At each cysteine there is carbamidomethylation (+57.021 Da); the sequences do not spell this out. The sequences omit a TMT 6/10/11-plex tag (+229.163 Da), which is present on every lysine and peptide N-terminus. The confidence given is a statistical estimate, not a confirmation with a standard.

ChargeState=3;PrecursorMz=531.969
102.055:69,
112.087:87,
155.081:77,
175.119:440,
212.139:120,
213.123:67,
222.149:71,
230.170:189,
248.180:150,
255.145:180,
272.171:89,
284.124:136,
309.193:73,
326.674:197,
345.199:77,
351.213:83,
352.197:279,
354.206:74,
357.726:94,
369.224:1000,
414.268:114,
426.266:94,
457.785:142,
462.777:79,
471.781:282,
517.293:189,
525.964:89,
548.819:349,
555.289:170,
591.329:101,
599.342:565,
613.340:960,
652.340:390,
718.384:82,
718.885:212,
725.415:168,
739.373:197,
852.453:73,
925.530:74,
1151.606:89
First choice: GRPTTLSPGEPPR
Assignment confidence: 0.99
Also possible: none
Chemical formula: C66[13C]4H117N20[15N]O21 | Calculated monoisotopic mass: 1592.8837 Da | Bond coverage: 9 of 12 | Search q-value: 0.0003 | Protein: N-terminal amino-acid N(alpha)-acetyltransferase NatA (NAA10, A0A8V0X2S3) | Position in protein: 168-180 | Taxon: Gallus gallus | Order not fixed by the main ion series: G1-R2, P3-T5
Annotated peaks: immonium E 102.06, immonium R-NH3 112.09, int. PG 155.08, y1 175.12, b2 2+ 222.15, intact tag 230.17, y2-NH3 255.15, y2 272.17, int. PGE 284.12, y6 2+ 326.67, y3-H2O 351.21, y3-NH3 352.20, y3 369.22, b2-NH3 426.27, b7-H2O 2+ 462.78, b7 2+ 471.78, precursor-H2O 3+ 525.96, b9 2+ 548.82, y5 555.29, b10 2+ 613.34, y6 652.34, b5-NH3 725.42, y7 739.37, y8 852.45, b7-NH3 925.53, y11 1151.61

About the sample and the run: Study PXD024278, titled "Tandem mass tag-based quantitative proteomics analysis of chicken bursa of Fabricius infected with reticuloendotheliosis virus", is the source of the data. Sample organism: Gallus gallus. Experimental condition: strain: specific-pathogen-free chicken; material: bursa of Fabricius; fraction: 8. The protein sample was treated with trypsin for digestion. Instrument: Q Exactive Plus; fragmentation: HCD.